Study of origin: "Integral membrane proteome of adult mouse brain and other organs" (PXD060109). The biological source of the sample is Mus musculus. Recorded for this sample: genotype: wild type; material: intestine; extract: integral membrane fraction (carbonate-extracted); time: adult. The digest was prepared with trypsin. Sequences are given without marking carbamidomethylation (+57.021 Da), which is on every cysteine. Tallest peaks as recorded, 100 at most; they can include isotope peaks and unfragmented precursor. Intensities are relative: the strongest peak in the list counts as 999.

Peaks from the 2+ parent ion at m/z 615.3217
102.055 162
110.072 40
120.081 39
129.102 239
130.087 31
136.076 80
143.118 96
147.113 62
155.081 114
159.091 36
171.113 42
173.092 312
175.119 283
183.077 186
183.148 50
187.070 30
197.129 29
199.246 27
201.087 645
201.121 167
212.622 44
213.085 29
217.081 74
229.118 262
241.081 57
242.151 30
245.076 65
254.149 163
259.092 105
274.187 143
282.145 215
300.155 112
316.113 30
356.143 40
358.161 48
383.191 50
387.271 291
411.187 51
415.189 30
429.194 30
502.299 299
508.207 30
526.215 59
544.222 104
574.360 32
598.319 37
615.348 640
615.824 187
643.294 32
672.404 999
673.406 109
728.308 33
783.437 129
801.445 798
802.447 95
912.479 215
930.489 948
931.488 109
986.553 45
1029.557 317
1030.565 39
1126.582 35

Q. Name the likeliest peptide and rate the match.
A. EAVEEGLDIVR
Conf.: high
Close rivals: none

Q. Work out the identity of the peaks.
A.
mz,ion
175.119,y1
274.187,y2
387.271,y3
502.299,y4
672.404,y6
801.445,y7
930.489,y8
1029.557,y9
201.087,b2
300.155,b3
429.194,b4
783.437,y7-H2O
912.479,y8-H2O
183.077,b2-H2O
282.145,b3-H2O
411.187,b4-H2O
102.055,a1
173.092,a2
143.118,int. AV-CO
171.113,int. AV
187.070,int. EG
201.121,int. VE-CO
229.118,int. VE
241.081,int. EE-H2O
259.092,int. EE
316.113,int. EEG
358.161,int. VEE
673.406,y6 13C
802.447,y7 13C
931.488,y8 13C
1030.565,y9 13C

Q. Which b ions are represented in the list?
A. b2, b3 and b4.

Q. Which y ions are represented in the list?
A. y1, y2, y3, y4, y6, y7, y8 and y9.

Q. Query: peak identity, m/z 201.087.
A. The ion at m/z 201.087 is b2, corresponding to the first 2 residues (EA), charge 1+.

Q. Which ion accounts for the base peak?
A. m/z 672.404: y6, the last 6 residues (GLDIVR), charge 1+.